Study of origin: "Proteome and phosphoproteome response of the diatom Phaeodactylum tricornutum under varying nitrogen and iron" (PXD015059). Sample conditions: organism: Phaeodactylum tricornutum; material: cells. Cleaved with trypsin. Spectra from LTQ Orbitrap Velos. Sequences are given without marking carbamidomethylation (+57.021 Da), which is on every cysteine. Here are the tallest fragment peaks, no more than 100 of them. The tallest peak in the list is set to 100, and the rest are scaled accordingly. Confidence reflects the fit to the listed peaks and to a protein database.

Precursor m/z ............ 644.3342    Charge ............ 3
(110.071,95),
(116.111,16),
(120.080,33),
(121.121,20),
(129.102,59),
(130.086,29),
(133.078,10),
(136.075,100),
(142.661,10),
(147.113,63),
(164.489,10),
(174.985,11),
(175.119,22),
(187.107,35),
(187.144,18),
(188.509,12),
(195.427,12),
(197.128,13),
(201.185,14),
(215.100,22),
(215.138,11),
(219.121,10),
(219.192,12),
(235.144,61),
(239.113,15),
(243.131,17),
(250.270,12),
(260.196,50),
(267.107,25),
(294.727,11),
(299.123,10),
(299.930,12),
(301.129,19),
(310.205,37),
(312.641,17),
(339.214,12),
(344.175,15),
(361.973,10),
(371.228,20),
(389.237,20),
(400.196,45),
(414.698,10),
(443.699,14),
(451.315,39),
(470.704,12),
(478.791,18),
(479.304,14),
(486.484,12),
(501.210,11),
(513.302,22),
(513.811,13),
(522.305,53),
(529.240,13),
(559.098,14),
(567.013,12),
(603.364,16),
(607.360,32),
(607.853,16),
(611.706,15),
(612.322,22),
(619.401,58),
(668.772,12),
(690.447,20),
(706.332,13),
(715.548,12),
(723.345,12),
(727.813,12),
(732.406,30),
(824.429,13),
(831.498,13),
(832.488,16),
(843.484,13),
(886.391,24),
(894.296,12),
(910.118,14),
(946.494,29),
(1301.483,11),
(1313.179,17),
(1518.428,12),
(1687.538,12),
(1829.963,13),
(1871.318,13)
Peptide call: VYHENKDVDVETLELK
Confidence: 90%
Molecular formula: C85H135N21O30
Share of listed intensity explained: 39%
Cleavages seen: 10 of 15
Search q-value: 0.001
Measured neutral mass: 1929.981 Da
Order not shown by the fragments: V1-H3, N5-D7, T12-L13
Annotated peaks: 110.071 [imm H], 129.102 [y(1)-H2O], 130.086 [y(1)-NH3], 136.075 [imm Y], 147.113 [y(1)], 235.144 [a(2)], 260.196 [y(2)], 371.228 [y(3)-H2O], 389.237 [y(3)], 400.196 [b(3)], 443.699 [b(7)^2], 529.240 [b(4)], 603.364 [y(5)], 706.332 [b(12)-H2O^2], 732.406 [y(6)], 831.498 [y(7)], 886.391 [b(7)], 946.494 [y(8)]